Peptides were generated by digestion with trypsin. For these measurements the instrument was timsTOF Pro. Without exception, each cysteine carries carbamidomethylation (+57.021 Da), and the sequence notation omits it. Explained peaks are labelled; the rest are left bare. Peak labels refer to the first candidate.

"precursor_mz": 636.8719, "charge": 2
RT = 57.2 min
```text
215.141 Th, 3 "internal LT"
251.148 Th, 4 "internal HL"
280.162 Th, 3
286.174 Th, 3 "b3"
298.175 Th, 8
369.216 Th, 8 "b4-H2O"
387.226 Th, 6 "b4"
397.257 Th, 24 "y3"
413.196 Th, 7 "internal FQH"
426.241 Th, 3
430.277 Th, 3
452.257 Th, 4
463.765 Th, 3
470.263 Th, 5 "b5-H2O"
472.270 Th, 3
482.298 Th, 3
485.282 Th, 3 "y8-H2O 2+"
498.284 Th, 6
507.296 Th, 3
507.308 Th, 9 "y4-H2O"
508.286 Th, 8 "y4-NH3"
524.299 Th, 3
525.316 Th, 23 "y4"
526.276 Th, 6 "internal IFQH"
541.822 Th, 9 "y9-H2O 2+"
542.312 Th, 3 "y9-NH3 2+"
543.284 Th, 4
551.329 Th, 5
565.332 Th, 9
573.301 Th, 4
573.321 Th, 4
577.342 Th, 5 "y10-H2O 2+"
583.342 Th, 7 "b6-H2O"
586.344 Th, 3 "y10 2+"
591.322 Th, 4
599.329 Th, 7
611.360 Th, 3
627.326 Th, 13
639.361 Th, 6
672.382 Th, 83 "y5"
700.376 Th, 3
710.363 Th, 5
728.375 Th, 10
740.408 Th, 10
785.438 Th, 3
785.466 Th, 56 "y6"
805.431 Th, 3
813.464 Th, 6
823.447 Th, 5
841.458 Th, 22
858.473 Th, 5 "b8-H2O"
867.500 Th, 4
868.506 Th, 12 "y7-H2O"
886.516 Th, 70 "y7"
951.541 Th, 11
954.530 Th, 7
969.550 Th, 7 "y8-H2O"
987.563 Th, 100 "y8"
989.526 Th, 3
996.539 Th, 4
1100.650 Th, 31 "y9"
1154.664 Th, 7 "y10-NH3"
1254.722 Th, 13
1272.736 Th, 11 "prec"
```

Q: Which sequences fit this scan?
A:
#1 TALTTIFQHLK - confident, 99%

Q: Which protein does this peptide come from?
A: Dynein heavy chain, cytoplasmic (EDS130_LOCUS21755, A0A814RNX3, Adineta ricciae), residues 378 to 388; number of other genes with the same peptide: 7.

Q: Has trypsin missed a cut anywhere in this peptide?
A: None.